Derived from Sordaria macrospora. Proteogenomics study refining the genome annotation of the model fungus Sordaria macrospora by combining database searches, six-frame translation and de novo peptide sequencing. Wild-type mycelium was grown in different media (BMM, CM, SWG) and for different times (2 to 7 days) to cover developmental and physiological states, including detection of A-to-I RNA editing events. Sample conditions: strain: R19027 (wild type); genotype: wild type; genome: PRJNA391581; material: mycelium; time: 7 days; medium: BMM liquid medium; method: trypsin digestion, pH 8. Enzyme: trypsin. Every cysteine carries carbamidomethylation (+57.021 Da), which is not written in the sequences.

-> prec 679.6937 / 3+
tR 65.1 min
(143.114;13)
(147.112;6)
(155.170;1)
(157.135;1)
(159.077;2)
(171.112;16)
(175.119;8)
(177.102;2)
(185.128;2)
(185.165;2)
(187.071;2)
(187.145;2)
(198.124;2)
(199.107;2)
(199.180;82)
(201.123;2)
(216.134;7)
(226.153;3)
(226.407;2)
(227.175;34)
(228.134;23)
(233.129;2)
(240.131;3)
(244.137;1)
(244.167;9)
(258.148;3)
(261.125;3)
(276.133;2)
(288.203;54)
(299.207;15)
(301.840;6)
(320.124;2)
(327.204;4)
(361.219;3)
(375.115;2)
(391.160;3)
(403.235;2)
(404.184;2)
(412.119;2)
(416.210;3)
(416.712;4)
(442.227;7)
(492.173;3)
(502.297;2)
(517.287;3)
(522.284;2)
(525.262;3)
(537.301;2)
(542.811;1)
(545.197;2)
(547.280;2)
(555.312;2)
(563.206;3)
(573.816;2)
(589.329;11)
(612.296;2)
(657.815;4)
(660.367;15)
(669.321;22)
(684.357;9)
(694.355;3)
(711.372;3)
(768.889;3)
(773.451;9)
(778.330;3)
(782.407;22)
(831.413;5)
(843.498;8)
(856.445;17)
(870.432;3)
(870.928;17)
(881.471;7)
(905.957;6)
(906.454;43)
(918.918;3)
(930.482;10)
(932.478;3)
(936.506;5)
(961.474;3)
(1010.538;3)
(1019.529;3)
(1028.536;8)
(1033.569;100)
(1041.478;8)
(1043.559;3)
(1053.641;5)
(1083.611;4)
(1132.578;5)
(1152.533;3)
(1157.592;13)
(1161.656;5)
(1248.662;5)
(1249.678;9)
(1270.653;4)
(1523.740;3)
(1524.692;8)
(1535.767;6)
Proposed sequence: LIAGFDGDSKPYLASVDLR - confident
Modifications: none; Chemical formula: C92H145N23O29; Monoisotopic mass: 2036.0579 Da; Mass error: +0.7 ppm; Bonds covered: 13 of 18; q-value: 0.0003; Source protein: Proteasome subunit beta (SMACR_00313, A0A8S9A878); Organism: Sordaria macrospora; Termini: one end was not made by the enzyme
Explained peaks:
1033.569  y9
199.180  a2
288.203  y2
227.175  b2
660.367  y6
589.329  y5
773.451  y7
175.119  y1
216.134  internal-SK
905.957  y17²⁺
1535.767  b15
936.506  y8
1161.656  y10
517.287  y9²⁺
226.153  internal-KP
391.160  internal-AGFD
870.432  y16²⁺
261.125  internal-PY
375.115  internal-DGDS
233.129  internal-PY-CO
276.133  internal-AGF
198.124  internal-SK-H2O
403.235  y3
502.297  b5
185.128  internal-IA
159.077  internal-AS
320.124  internal-GFD
157.135  internal-IA-CO